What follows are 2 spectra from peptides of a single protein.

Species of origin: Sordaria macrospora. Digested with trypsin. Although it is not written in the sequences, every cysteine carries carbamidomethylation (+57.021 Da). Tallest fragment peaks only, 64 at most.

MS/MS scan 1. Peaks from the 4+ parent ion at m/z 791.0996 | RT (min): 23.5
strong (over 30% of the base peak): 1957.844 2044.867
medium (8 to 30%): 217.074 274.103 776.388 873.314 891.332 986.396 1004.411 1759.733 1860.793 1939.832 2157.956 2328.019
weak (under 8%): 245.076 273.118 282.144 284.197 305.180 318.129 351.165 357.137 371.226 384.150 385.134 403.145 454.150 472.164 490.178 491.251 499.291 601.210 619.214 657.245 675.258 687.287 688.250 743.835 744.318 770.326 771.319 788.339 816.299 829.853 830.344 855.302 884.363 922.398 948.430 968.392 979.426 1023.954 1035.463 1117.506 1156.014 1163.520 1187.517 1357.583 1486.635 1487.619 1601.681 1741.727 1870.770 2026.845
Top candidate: SETGDESQGLLSPTTGDEGHQSGDREGESAK, probability 0.99
Annotated peaks: y19+ (1957.84), y20+ (2044.87), y21+ (2157.96), y17+ (1759.73), y18+ (1860.79), y19-H2O+ (1939.83), b10-H2O+ (986.40), b9+ (891.33), b10+ (1004.41), b9-H2O+ (873.31), int TGD (274.10), y7+ (776.39), y16++ (829.85), y20-H2O+ (2026.85), y14++ (743.84), b6-H2O+ (601.21), y14+ (1486.64), y10+ (1035.46), int ETGD (403.15), y3+ (305.18), y17-H2O+ (1741.73), b5+ (490.18), b3+ (318.13), y11+ (1163.52), y13+ (1357.58), y19++ (979.43), b8-H2O+ (816.30), int DE (245.08), int GLLS (371.23), y18-NH3++ (922.40), y15+ (1601.68), b5-H2O+ (472.16), y9+ (948.43), b6+ (619.21), int SQG (273.12), b12-NH3+ (1187.52), y5+ (491.25), b7-H2O+ (688.25), b11+ (1117.51), int GLL (284.20), b4-H2O+ (357.14), y23-NH3++ (1156.01)

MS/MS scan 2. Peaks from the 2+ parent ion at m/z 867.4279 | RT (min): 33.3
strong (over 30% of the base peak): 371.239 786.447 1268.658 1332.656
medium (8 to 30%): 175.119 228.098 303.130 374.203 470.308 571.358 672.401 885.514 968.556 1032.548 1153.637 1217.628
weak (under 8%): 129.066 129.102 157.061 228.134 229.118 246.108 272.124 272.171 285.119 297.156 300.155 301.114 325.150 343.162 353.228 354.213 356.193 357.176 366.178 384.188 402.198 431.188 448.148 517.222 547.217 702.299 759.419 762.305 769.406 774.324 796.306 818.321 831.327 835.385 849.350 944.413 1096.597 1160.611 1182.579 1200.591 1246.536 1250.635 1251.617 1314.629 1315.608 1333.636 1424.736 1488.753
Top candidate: SSAGVDGQM(+15.99)VNTTVPVR, probability 0.99
Annotated peaks: y3+ (371.24), y12+ (1332.66), y12-CH4SO+ (1268.66), y7+ (786.45), y11+ (1217.63), y8+ (885.51), b4+ (303.13), y11-CH4SO+ (1153.64), y9+ (1032.55), y9-CH4SO+ (968.56), y1+ (175.12), y6+ (672.40), y4+ (470.31), a5+ (374.20), b3-H2O+ (228.10), y5+ (571.36), b4-H2O+ (285.12), b5+ (402.20), y10+ (1160.61), int AGVD (343.16), y14+ (1488.75), b5-H2O+ (384.19), int AGV (228.13), y3-NH3+ (354.21), b8+ (702.30), b2-H2O+ (157.06), b6+ (517.22), b9-H2O+ (831.33), int DGQM(+15.99) (448.15), y3-H2O+ (353.23), b3+ (246.11), int AG (129.07), y11-NH3+ (1200.59), b13-H2O+ (1246.54), int GVD (272.12), int DGQ (301.11)

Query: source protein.
MAM3 protein (SMACR_03450, A0A8S8ZVM4).

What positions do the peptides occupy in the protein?
SSAGVDGQMVNTTVPVR (485-501), SETGDESQGLLSPTTGDEGHQSGDREGESAK (731-761).

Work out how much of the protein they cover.
A total of 48 of 788 residues (6%).